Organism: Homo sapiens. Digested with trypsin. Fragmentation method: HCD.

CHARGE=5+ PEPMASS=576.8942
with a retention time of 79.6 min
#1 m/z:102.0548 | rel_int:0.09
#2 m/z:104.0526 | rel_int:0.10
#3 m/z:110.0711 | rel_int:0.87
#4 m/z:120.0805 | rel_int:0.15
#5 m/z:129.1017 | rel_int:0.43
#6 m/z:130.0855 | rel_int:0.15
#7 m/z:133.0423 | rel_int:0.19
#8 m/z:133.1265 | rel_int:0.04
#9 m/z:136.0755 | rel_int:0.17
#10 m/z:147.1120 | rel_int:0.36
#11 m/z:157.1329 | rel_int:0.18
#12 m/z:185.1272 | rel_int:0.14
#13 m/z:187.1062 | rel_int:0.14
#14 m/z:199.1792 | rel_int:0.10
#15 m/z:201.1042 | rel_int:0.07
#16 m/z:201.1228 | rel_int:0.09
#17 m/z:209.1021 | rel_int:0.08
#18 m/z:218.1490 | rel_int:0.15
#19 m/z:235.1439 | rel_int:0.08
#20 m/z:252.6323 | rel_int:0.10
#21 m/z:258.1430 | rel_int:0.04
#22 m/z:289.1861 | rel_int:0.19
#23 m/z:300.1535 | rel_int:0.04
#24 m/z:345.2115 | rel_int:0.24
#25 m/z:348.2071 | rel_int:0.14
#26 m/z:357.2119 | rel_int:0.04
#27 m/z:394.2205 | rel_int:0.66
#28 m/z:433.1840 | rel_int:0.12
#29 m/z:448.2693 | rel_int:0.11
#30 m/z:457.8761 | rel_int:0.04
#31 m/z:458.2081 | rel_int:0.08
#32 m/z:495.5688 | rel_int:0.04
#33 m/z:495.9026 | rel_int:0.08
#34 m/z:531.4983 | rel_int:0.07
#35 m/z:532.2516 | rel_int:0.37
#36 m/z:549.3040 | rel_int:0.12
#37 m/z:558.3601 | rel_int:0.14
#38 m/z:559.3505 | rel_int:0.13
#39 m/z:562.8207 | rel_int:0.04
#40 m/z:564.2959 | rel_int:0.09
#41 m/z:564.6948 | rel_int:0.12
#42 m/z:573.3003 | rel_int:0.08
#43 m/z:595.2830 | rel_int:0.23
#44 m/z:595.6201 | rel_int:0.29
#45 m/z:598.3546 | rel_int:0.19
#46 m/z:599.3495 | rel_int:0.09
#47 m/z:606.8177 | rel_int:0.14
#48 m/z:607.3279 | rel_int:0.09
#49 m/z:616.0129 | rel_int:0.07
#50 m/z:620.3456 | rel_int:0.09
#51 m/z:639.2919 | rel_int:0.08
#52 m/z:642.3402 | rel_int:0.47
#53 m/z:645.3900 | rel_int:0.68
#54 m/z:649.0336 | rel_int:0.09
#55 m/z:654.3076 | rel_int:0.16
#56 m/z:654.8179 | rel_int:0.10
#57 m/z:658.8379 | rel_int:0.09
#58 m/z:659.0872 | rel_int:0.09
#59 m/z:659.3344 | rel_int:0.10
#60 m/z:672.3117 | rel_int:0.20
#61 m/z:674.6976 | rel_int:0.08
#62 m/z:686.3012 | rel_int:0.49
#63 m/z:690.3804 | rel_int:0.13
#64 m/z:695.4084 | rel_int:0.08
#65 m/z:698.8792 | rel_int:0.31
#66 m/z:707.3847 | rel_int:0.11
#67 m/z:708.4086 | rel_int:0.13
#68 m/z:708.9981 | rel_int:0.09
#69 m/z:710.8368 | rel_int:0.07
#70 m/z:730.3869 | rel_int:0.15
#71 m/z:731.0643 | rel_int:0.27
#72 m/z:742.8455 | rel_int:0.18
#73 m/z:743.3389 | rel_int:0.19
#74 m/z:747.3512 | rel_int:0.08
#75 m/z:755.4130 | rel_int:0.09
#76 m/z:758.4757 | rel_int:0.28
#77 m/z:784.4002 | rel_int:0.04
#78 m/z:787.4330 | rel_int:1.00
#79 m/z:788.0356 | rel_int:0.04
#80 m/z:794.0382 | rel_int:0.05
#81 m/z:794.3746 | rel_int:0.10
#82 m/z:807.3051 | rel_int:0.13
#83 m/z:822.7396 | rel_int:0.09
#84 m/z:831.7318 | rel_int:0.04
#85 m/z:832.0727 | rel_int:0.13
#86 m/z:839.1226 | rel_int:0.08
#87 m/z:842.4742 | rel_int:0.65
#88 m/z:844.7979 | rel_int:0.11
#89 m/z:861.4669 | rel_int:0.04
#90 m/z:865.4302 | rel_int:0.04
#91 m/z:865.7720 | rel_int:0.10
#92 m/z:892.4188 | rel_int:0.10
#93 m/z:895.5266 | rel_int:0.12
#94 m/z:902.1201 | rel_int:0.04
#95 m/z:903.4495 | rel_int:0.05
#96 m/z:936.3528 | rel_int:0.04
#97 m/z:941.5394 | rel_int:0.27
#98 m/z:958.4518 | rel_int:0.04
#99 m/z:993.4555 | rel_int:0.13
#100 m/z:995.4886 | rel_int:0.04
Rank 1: M(+15.99)REVC(+57.02)DEVKAHLLADMAHISGLVAAK
ID confidence: secure
Lower-ranked matches: n/a
Molecular formula: C122H206N36O38S3
Mass error: -3.8 ppm
Share of listed intensity explained: 52%
Source protein: Serine hydroxymethyltransferase, mitochondrial (SHMT2, P34897)
Position in protein: 237-262
Taxon: Homo sapiens
Measured neutral mass: 2879.435 Da
Residues the ladder does not order: M1-E3, K9-H11, M16-A17
Peak annotations: immonium H 110.0711; y7+ 645.3900; b11++ 686.3012; y13++ 642.3402; y1-H2O+ 129.1017; b4+ 532.2516; y1+ 147.1120; y14++ 698.8792; b15+++ isotope 595.6201; y8+ 758.4757; b15+++ 595.2830; y3+ 289.1861; immonium C(cam) 133.0423; b12++ 742.8455; internal LA-CO 157.1329; y2+ 218.1490; y21+++ 730.3869; y1-NH3+ 130.0855; y6+ 558.3601; y12++ 606.8177; internal LA 185.1272; b17++ 993.4555; b6+ 807.3051; y11++ 549.3040; b3+ 433.1840; y9+ 895.5266; y9++ 448.2693; b21+++ isotope 794.3746; immonium M 104.0526; b15++ 892.4188; immonium E 102.0548; y2-NH3+ 201.1228; y15++ 755.4130; y19+++ 649.0336; internal AH 209.1021; precursor-H2O^5 573.3003; y18+++ 616.0129; b21+++ 794.0382; b11+++ 457.8761; b12+++ 495.5688; internal EVK 357.2119; internal ISG 258.1430; b7+ 936.3528; b22+++ 831.7318; internal LAD 300.1535